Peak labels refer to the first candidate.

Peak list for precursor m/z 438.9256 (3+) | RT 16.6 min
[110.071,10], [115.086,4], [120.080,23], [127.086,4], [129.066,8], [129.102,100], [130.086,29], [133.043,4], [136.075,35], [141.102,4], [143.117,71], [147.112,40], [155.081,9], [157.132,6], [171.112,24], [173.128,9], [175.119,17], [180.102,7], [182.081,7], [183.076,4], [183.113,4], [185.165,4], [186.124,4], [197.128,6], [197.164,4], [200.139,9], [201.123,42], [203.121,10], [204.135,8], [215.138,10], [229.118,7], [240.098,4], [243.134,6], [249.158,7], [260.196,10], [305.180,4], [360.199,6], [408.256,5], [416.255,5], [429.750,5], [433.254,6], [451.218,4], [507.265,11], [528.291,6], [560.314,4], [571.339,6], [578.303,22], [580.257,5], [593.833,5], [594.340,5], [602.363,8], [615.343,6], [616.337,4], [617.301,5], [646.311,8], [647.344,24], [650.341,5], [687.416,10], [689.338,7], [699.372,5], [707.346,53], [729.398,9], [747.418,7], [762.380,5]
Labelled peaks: y1-H2O = 129.102; y1 = 147.112; y1-NH3 = 130.086; y2 = 260.196; prec-NH3+++ = 433.254; b10++ = 528.291; y11++ M+1 = 594.340; b7 = 699.372; y8++ = 408.256; y11++ = 593.833
Sequences that fit:
  KLEEAGAKVEIK, strong
Chemical formula: C58H103N15O19 | Precursor error: -0.4 ppm | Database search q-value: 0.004 | Residues the ladder does not order: L2-E4, A5-A7, K8-E10

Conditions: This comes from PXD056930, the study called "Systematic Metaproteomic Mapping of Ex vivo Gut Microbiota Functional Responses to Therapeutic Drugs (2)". Digestion protease: trypsin. Instrument: Orbitrap Exploris 480 (fragmentation by HCD).